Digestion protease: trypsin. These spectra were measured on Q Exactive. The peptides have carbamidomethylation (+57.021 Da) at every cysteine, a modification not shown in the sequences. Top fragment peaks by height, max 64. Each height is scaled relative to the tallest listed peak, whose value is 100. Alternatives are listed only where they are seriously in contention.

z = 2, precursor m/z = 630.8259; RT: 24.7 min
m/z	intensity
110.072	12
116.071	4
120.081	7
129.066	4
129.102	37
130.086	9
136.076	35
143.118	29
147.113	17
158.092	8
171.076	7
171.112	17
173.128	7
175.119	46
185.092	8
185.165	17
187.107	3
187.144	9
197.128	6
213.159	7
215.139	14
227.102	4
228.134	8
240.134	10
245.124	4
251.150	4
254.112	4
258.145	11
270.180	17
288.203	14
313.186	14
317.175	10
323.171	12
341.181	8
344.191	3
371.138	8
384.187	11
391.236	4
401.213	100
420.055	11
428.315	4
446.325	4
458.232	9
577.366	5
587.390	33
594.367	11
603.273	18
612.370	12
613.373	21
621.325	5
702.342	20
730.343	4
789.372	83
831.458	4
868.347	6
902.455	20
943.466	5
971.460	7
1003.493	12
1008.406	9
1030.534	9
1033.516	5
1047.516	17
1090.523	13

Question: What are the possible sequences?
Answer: GLSTLSVSDPER
Conf.: 0.99

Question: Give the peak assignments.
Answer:
  143.12 a2
  158.09 y1-NH3
  171.11 b2
  175.12 y1
  187.11 internal SV
  187.14 internal TL-CO
  197.13 internal TL-H2O
  215.14 internal TL
  227.10 internal PE
  240.13 b3-H2O
  258.15 b3
  341.18 b4-H2O
  384.19 y3-NH3
  401.21 y3
  603.27 y5
  702.34 y6
  789.37 y7
  902.46 y8
  1003.49 y9

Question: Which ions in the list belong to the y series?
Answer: y1, y3, y5, y6, y7, y8 and y9.